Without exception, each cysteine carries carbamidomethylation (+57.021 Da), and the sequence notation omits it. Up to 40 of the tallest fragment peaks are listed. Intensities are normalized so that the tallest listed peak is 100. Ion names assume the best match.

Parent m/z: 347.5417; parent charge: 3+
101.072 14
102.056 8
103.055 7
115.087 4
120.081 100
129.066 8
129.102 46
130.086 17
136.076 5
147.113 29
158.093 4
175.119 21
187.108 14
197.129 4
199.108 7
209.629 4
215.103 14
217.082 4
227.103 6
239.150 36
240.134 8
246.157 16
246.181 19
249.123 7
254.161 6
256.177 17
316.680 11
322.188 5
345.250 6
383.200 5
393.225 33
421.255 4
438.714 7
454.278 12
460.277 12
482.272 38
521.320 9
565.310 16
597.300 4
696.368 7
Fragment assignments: [(147.11, "y1"), (246.18, "y2"), (345.25, "y3"), (460.28, "y4"), (393.23, "y7²⁺"), (256.18, "b2"), (482.27, "b4"), (696.37, "b6"), (129.10, "y1-H2O"), (130.09, "y1-NH3"), (239.15, "b2-NH3"), (120.08, "b2-NH3²⁺"), (454.28, "a4"), (187.11, "int VD-CO"), (199.11, "int PE-CO"), (215.10, "int VD"), (227.10, "int PE"), (254.16, "int RP"), (102.06, "E immonium")]
Candidates, best first:
* VRPEVDVVK, probability 99%
Modified residues: none
Elemental formula: C46H81N13O14
Error: +0.6 ppm
Intensity explained: 72%
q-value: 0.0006
Measured neutral mass: 1039.603 Da

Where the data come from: Sample origin: Macrostomum lignano. Experimental condition: strain: DV1. The peptides come from proteins digested with trypsin. Which instrument and fragmentation? Q Exactive and HCD.